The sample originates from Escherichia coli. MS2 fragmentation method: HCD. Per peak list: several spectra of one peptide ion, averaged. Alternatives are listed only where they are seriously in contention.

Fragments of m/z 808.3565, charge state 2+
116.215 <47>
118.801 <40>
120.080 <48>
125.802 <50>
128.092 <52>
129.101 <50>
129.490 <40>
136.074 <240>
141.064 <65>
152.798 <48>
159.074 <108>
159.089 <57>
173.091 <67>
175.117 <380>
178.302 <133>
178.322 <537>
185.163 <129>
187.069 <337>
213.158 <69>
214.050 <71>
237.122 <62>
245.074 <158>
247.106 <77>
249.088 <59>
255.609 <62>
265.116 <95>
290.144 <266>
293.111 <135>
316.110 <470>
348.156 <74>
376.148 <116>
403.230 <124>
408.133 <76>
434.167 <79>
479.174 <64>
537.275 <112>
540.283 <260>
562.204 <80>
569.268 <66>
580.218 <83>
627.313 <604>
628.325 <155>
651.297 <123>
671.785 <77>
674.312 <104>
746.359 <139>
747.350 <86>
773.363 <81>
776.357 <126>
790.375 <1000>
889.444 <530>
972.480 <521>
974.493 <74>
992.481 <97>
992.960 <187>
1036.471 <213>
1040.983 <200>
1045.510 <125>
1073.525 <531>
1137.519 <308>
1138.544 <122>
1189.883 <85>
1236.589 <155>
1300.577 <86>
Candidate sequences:
1. ADEYTM[Oxidation]VYSHIDR: 0.99
Theoretical neutral mass: 1614.6984 Da
Bond coverage: 11 of 12
Protein match: 4-deoxy-L-threo-5-hexosulose-uronate ketol-isomerase (kduI, Q46938)
Location: 32-44
Residues the ladder does not order: A1-D2
Peak assignments:
y1	175.117
y2	290.144
y3	403.230
y4	540.283
y5	627.313
y6	790.375
y7	889.444
y8	1036.471
y9	1137.519
y9^2+	569.268
y10	1300.577
b2	187.069
b3	316.110
b4	479.174
b5	580.218
y8-CH4SO	972.480
y9-CH4SO	1073.525
y10-CH4SO	1236.589
b5-H2O	562.204
a2	159.074
prec-CH4SO^2+	776.357
YT-CO internal	237.122
DE internal	245.074
M[Oxidation]V internal	247.106
TM[Oxidation] internal	249.088
YT internal	265.116
EY internal	293.111
TM[Oxidation]V internal	348.156
DEY internal	408.133
imm(Y)	136.074
y5 13C	628.325